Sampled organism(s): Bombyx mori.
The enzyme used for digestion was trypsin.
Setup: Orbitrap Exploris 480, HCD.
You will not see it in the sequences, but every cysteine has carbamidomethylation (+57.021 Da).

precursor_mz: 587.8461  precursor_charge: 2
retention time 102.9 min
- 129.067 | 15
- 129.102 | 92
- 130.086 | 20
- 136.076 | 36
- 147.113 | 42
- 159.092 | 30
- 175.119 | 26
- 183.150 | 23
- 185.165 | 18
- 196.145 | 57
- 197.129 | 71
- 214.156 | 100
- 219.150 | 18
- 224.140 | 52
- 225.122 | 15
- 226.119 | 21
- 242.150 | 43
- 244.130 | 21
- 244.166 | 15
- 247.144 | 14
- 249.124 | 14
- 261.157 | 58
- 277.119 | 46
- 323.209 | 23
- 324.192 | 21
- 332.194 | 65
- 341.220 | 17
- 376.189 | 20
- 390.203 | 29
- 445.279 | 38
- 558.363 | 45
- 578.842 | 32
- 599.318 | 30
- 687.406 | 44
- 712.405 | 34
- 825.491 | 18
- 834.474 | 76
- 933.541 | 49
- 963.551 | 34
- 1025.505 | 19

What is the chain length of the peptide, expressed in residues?
A total of 10 residues.

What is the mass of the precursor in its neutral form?
Subtract 1.00728 from the m/z and multiply the result by 2: 1173.678 Da.

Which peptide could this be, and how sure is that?
QLVFELLANK
ID confidence: secure, 99%
Alternative assignments: -

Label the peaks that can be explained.
y1-H2O (129.10); y1-NH3 (130.09); y1 (147.11); a2 (214.16); VF-CO internal (219.15); b2-H2O (224.14); b2-NH3 (225.12); b2 (242.15); y2-NH3 (244.13); VF internal (247.14); FE-CO internal (249.12); y2 (261.16); FE internal (277.12); b3-H2O (323.21); b3-NH3 (324.19); y3 (332.19); b3 (341.22); VFE internal (376.19); FEL internal (390.20); y4 (445.28); y5 (558.36); parent-H2O(2+) (578.84); b5-H2O (599.32); y6 (687.41); b6-H2O (712.41); b7-H2O (825.49); y7 (834.47); y8 (933.54)

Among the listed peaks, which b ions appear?
b2 and b3.

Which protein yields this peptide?
Bombyx homolog of P-element somatic inhibitor (BmPSI, A8R081), residues 263 to 272; it is shared, with other genes numbering 1.

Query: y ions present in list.
y1, y2, y3, y4, y5, y6, y7 and y8.

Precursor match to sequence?
Calculated m/z: 587.8452; error: +1.6 ppm.